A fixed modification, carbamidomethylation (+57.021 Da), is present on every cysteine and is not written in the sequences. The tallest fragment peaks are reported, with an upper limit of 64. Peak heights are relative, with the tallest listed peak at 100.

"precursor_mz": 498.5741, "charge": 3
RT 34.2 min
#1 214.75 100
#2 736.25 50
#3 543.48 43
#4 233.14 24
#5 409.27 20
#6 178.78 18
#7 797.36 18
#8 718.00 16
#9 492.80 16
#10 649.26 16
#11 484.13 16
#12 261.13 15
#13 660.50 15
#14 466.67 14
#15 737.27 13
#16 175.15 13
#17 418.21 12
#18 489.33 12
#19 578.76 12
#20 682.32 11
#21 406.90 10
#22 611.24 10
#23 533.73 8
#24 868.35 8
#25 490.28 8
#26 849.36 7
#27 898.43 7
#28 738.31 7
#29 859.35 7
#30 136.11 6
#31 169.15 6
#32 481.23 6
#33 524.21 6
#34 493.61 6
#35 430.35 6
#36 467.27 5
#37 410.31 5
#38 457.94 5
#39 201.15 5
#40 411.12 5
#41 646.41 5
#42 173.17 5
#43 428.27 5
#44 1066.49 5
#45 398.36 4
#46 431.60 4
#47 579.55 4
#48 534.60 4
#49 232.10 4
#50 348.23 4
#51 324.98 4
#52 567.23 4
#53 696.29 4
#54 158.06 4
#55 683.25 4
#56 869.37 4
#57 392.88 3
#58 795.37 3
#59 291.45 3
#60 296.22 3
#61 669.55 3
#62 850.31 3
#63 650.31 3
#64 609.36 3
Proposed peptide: RRDPTGEASDAYR
Estimated confidence: 0.99
Calculated mass: 1492.7019 Da
Error: -0.9 ppm
Bond coverage: 9 of 12
Protein's organism: Mus musculus
Order not shown by the fragments: R2-D3, P4-T5, G6-E7
Matched peaks: [(175.15, "y1"), (409.27, "y3"), (524.21, "y4"), (611.24, "y5"), (682.32, "y6"), (868.35, "y8"), (1066.49, "y10"), (533.73, "y10++"), (669.55, "y12++"), (428.27, "b3"), (214.75, "b3++"), (406.90, "b7++"), (543.48, "b10++"), (578.76, "b11++"), (158.06, "y1-NH3"), (296.22, "b2-NH3"), (609.36, "b5-NH3"), (795.37, "b7-NH3"), (660.50, "b12++ or y12-H2O++"), (492.80, "p-H2O+++"), (136.11, "imm. Y"), (869.37, "y8 M+1")]

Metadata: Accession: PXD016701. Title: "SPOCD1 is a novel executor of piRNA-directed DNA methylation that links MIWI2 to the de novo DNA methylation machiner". Sample: Mus musculus. The study asks how the piRNA-guided protein MIWI2 directs de novo DNA methylation of young transposable elements in male foetal germ cells. Anti-HA affinity purifications from foetal testes of mice carrying HA-tagged SPOCD1 were compared with the same purification from wild-type testes to find SPOCD1-associated proteins, with lysates treated with benzonase. Experimental condition: material: foetal testis; time: embryonic day 16.5; genotype: wild type; treatment: benzonase; extract: anti-HA immunoprecipitation. The digestion used trypsin. The instrument was Orbitrap Fusion Lumos, and the fragmentation method was HCD. The fragment scans are low resolution (about ±0.5 m/z).